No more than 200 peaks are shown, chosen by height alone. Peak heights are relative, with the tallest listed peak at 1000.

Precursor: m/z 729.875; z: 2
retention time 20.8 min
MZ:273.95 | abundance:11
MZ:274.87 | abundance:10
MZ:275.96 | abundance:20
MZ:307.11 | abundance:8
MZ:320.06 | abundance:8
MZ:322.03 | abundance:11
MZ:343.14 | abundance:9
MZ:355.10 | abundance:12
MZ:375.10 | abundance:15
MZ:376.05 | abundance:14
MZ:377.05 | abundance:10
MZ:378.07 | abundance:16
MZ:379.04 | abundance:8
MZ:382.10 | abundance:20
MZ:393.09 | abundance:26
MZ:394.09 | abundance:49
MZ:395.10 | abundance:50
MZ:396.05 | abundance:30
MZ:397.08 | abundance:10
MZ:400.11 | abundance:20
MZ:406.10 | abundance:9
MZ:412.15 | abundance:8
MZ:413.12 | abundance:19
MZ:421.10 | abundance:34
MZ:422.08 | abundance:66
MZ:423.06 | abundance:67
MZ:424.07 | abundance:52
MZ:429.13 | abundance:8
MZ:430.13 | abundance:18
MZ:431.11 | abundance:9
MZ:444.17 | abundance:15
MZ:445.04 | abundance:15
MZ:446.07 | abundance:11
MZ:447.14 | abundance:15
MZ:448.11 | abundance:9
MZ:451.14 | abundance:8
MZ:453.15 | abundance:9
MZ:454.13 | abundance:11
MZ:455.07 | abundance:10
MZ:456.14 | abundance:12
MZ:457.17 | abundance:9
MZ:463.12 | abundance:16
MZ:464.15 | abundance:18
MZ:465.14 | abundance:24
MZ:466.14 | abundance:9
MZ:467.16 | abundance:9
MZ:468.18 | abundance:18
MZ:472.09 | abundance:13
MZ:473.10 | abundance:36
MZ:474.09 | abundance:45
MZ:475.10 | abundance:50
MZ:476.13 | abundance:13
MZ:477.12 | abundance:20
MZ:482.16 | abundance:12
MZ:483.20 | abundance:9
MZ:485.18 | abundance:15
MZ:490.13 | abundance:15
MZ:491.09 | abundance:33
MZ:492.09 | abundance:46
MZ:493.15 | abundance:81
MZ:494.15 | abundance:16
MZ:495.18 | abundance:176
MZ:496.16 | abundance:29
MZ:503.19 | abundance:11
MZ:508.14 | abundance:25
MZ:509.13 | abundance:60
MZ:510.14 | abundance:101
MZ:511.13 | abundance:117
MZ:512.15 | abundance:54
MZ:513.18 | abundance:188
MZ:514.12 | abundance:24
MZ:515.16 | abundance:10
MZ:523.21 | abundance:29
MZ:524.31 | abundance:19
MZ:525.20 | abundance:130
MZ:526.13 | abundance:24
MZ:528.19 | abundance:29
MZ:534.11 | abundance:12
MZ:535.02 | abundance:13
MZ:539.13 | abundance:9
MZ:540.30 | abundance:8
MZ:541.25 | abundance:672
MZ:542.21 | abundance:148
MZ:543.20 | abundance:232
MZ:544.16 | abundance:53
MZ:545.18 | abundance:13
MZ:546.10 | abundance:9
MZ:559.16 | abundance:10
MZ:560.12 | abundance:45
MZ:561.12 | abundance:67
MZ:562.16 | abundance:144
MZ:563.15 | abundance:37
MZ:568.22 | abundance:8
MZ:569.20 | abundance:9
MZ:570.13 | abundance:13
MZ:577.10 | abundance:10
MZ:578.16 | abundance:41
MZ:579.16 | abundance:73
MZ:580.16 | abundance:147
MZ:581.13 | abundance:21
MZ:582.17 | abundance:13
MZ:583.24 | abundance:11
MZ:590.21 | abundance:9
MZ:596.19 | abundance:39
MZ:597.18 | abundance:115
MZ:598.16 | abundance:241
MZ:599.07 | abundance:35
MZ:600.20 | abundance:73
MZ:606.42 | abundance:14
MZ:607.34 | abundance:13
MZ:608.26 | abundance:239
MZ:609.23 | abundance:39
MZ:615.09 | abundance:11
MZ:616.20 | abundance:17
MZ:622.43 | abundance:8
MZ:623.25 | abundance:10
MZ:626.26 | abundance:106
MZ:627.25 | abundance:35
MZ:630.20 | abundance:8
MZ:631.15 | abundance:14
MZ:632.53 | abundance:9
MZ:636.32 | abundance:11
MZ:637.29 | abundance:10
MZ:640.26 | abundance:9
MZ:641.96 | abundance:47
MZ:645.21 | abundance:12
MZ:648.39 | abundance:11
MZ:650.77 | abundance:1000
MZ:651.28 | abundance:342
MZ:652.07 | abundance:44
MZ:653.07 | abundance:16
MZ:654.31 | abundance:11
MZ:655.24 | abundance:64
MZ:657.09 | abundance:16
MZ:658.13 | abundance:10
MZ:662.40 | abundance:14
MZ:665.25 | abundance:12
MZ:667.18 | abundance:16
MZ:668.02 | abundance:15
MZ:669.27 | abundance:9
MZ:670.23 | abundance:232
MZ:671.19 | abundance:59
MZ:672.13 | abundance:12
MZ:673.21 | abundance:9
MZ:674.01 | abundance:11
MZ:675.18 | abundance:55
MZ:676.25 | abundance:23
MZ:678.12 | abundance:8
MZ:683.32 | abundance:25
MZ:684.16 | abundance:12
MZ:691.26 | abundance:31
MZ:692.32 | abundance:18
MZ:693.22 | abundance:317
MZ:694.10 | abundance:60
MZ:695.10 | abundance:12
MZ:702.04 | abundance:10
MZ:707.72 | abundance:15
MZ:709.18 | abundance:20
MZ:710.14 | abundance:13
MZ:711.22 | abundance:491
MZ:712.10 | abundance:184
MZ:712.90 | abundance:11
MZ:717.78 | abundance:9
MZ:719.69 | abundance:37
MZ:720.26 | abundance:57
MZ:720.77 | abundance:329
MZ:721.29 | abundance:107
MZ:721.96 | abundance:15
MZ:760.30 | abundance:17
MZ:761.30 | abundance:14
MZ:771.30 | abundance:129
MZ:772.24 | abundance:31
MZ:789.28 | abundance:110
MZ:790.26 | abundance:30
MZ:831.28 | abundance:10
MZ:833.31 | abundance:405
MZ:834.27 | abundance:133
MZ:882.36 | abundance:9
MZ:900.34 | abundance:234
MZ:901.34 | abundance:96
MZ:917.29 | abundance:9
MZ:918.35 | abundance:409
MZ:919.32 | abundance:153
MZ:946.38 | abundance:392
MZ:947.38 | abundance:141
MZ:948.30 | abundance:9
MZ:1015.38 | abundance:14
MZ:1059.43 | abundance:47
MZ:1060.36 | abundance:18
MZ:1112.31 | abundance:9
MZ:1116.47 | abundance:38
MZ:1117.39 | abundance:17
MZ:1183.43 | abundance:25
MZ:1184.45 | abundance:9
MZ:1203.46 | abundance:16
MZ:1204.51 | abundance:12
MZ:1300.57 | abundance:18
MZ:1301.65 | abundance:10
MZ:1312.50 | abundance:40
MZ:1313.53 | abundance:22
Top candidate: GTPSGILYEPPAEK (99%)
Mods: none | Calculated mass: 1457.7402 Da | Bonds covered: 9 of 13 | From protein: CD5 antigen-like (CD5L, O43866) | Position in protein: 72-85 | Order taken from the database: G1-T2, P3-S4, P10-A12
Fragment assignments: b5 (400.11), b6-H2O (495.18), b6 (513.18), b6 M+1 (514.12), y5-H2O (523.21), y5 (541.25), y5 M+1 (542.21), b7-H2O (608.26), b7-H2O M+1 (609.23), b7 (626.26), b7 M+1 (627.25), y12^2 (650.77), y6 (670.23), y6 M+1 (671.19), parent-H2O^2 (720.77), b8-H2O (771.30), b8-H2O M+1 (772.24), b8 (789.28), b8 M+1 (790.26), y7 (833.31), y7 M+1 (834.27), b9-H2O (900.34), b9-H2O M+1 (901.34), b9 (918.35), b9 M+1 (919.32), y8 (946.38), y8 M+1 (947.38), y9 (1059.43), y9 M+1 (1060.36), y10 (1116.47), y10 M+1 (1117.39), b12 (1183.43), b12 M+1 (1184.45), b13 (1312.50), b13 M+1 (1313.53)

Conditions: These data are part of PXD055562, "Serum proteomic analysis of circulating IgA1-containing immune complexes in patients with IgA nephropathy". The analysed material came from Homo sapiens. Proteins were cut into peptides with trypsin. The mass spectrometer used for acquisition was LTQ Orbitrap Velos. The fragment scans are low resolution (about ±0.5 m/z).